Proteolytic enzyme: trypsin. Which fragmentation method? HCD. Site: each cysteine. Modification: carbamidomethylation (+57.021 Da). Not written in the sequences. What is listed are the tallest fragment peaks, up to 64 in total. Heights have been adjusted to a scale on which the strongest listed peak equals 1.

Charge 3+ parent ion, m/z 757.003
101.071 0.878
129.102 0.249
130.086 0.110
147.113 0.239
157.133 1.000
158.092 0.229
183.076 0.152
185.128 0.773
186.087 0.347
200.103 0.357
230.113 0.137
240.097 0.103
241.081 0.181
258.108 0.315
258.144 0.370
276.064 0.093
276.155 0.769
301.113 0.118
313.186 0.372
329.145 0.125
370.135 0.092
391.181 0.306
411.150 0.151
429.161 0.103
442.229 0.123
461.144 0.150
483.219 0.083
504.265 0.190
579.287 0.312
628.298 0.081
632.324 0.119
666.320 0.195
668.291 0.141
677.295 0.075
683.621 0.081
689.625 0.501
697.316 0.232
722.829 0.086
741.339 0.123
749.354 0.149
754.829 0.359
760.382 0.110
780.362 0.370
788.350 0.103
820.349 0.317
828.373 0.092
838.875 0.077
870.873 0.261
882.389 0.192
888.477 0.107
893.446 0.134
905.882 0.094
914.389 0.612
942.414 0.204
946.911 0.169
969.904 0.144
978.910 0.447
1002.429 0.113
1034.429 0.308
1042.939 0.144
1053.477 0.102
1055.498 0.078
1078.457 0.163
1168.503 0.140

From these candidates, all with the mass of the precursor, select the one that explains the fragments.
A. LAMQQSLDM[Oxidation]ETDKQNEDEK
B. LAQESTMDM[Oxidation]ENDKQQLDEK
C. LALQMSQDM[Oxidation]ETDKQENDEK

B
Matched b and y ions stand at 6 for A, 18 for B and 6 for C.

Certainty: 0.99
Fragment ions: a2 = 157.133, imm Q = 101.071, b2 = 185.128, y2 = 276.155, y15 2+ = 914.389, y16 2+ = 978.910, b3 = 313.186, y2-H2O = 258.144, y12 2+ = 754.829, AQ internal = 200.103, y13 2+ = 820.349, QE internal = 258.108, y17-NH3 2+ = 1034.429, y3 = 391.181, y14 2+ = 870.873, y1-H2O = 129.102, y1 = 147.113, y11 2+ = 697.316, y15-CH4SO 2+ = 882.389, y4 = 504.265, y16-CH4SO 2+ = 946.911, y18 2+ = 1078.457, y17 2+ = 1042.939, y16-H2O 2+ = 969.904, QE-CO internal = 230.113, AQE internal = 329.145, b4 = 442.229, y5 = 632.324, y1-NH3 = 130.086, y6 = 760.382, y7 = 888.477, y13-CH4SO 2+ = 788.350, QE-H2O internal = 240.097, y15-NH3 2+ = 905.882, y12-CH4SO 2+ = 722.829, y14-CH4SO 2+ = 838.875